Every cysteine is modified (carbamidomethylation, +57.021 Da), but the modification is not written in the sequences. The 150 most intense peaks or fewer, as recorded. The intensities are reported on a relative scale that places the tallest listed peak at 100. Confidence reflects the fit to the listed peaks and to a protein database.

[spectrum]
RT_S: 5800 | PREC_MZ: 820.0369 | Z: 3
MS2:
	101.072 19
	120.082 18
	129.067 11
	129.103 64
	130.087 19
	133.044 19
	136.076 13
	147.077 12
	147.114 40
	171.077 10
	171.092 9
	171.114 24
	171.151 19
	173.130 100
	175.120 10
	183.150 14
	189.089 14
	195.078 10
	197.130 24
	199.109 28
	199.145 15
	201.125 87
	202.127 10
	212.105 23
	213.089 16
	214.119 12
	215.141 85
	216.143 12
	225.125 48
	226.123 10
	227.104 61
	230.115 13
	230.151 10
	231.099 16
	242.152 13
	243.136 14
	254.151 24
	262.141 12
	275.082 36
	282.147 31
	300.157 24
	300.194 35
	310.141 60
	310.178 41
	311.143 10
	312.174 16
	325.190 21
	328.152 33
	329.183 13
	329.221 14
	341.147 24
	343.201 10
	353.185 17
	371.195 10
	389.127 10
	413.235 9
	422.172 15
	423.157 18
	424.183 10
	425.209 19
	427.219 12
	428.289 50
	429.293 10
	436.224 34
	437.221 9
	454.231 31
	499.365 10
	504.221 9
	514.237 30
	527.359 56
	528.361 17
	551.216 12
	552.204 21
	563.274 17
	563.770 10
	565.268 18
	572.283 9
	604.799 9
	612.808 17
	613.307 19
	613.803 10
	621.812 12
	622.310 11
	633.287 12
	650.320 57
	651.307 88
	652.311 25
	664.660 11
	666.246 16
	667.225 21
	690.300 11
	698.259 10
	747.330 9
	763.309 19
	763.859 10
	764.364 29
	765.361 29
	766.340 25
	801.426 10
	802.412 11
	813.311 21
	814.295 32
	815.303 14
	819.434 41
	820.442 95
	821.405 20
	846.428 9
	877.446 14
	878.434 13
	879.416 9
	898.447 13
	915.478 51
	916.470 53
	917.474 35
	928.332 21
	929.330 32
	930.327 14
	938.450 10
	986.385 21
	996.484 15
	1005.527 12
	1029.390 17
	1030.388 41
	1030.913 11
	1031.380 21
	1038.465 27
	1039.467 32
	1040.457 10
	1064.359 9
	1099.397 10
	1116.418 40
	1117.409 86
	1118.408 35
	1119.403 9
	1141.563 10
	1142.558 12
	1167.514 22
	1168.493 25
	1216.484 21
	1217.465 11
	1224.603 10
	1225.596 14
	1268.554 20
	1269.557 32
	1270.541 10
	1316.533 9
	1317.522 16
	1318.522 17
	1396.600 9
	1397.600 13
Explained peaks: [(147.114, "y1 +K"), (262.141, "y2 +D"), (422.172, "y3 +C"), (551.216, "y4 +E"), (666.246, "y5 +D"), (813.311, "y6 +F"), (928.332, "y7 +D"), (1029.390, "y8 +T"), (1116.418, "y9 +S"), (1316.533, "y11 +TV"), (230.151, "b2 +KT"), (329.221, "b3 +V"), (428.289, "b4 +V"), (527.359, "b5 +V"), (802.412, "b7 +N(deam)C"), (916.470, "b8 +N"), (1142.558, "b10 +PE"), (129.103, "y1-H2O"), (130.087, "y1-NH3"), (1099.397, "y9-NH3"), (763.309, "y13-NH3++"), (898.447, "b8-H2O"), (996.484, "b9-NH3"), (563.274, "b10-NH3++"), (1225.596, "b11-H2O"), (613.307, "b11-H2O++"), (499.365, "a5"), (120.082, "F immonium"), (133.044, "C(cam) immonium"), (429.293, "b4 iso1"), (528.361, "b5 iso1"), (613.803, "b11-H2O++ iso1"), (917.474, "b8 iso1")]
What it could be:
1) KTVVVN(deam)CNPETVSTDFDECDK (favoured, 80%)
2) KTVVVNCN(deam)PETVSTDFDECDK (outside chance, 20%)
Protein's organism: Homo sapiens

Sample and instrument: Sample from Homo sapiens. Recorded for this sample: method: Q Exactive, LC-MS/MS. Digestion was done with trypsin. Tandem mass spectra were obtained by HCD.